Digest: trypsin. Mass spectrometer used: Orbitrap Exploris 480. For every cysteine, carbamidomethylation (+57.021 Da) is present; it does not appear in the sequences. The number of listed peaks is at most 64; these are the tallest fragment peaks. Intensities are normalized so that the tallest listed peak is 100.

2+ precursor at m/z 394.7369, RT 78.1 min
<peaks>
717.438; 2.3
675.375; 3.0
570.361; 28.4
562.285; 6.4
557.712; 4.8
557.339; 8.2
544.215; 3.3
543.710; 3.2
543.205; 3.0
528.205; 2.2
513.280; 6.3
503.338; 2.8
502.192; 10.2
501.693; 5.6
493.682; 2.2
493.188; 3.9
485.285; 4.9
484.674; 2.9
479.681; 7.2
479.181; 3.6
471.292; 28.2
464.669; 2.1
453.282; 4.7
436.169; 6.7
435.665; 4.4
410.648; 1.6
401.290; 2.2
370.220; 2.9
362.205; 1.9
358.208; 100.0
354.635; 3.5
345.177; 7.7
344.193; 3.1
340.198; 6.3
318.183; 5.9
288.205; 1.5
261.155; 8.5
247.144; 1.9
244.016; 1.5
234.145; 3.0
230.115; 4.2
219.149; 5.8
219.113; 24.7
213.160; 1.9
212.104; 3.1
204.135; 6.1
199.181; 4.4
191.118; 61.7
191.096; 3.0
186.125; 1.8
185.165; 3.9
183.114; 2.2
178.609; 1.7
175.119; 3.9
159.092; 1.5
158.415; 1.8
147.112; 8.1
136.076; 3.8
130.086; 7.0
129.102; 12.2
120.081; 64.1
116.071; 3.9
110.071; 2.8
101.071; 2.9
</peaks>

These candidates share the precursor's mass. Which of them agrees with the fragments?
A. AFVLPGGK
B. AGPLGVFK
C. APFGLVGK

The answer is AFVLPGGK, option A. Per candidate, the matched b and y ions number 8 for A, 2 for B and 3 for C.

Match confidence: near certain, 99%
Matched peaks: 358.208 is y_4, 120.081 is imm F, 191.118 is a_2, 570.361 is y_6, 471.292 is y_5, 219.113 is b_2, 129.102 is y_1-H2O, 261.155 is y_3, 147.112 is y_1, 130.086 is y_1-NH3, 340.198 is y_4-H2O, 204.135 is y_2, 318.183 is b_3, 219.149 is internal FV-CO, 185.165 is internal VL-CO, 212.104 is internal PGG, 247.144 is internal FV, 213.160 is internal VL, 186.125 is y_2-H2O